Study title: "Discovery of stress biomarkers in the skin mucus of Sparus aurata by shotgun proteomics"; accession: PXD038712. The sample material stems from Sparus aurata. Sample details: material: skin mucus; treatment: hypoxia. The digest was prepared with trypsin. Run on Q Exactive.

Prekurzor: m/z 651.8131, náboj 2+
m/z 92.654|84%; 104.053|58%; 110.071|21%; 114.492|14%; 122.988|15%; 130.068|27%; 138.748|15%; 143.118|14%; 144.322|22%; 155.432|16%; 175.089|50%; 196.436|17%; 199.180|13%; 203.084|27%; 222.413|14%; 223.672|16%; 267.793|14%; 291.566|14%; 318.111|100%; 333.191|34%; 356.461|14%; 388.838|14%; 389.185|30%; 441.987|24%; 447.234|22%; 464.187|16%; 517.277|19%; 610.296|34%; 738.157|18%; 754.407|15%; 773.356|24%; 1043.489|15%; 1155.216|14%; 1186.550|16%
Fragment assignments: {"333.191": "y2 +WK", "447.234": "y3 +N", "610.296": "y4 +Y", "773.356": "y5 +Y", "203.084": "b2 +MA", "318.111": "b3 +D", "175.089": "a2", "104.053": "immonium M"}
Candidates, best first:
1. MADVIYYNWK 99%
Calculated mass: 1301.6114 Da
Error: +0.2 ppm
Intensity explained: 40%
Backbone bonds with an ion: 6 of 9
Protein: Glutathione S-transferase (Q6USB8)
Species: Sparus aurata
Order not shown by the fragments: M1-A2, V4-I5, W9-K10